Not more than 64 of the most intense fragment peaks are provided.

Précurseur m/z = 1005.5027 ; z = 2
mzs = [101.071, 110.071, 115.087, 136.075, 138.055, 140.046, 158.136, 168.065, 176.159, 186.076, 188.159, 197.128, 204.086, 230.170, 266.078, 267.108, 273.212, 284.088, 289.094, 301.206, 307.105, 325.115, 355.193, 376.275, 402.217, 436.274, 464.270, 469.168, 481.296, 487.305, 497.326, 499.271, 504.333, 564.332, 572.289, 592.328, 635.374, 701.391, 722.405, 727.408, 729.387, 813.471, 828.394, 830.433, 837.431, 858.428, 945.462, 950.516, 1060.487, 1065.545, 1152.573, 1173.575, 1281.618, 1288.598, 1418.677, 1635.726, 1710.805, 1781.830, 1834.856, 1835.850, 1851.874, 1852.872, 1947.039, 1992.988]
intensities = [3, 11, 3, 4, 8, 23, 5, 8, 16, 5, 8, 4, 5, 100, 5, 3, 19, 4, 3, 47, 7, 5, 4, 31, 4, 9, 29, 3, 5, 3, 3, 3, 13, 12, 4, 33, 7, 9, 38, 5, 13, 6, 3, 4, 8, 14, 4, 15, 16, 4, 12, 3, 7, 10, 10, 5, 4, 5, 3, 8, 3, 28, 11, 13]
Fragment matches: immonium Q at 101.071, immonium H at 110.071, immonium Y at 136.075, cleaved tag at 230.170, HE internal at 267.108, a1 at 273.212, b1 at 301.206, y1 at 376.275, a2 at 436.274, b2 at 464.270, HESD internal at 469.168, y2-NH3 at 487.305, y2 at 504.333, a3 at 564.332, b3 at 592.328, y3 at 635.374, a4 at 701.391, y4 at 722.405, b4 at 729.387, a5 at 830.433, y5 at 837.431, b5 at 858.428, b6 at 945.462, y6 at 950.516, b7 at 1060.487, y7 at 1065.545, y8 at 1152.573, b8 at 1173.575, y9 at 1281.618, b9 at 1288.598, y10 at 1418.677
Best hit: [+229.1629]-AYQHESDLDSMQK[+229.1629] (prob. 0.99)
PTMs: a TMT 6/10/11-plex tag on the N-terminus and a TMT 6/10/11-plex tag on K13; Calculated monoisotopic mass: 2008.9930 Da; Bonds covered: 12 of 12; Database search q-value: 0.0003; Protein match: Tropomyosin (NEMVEDRAFT_v1g109978, A7S9G3); Residues: 36-48; Species: Nematostella vectensis; Precursor neutral mass: 2008.991 Da; Residues the ladder does not order: none

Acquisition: The sample originates from Nematostella vectensis. Sample details: material: decellularized mesoglea (extracellular matrix). Enzyme: trypsin. The instrument used was Q Exactive.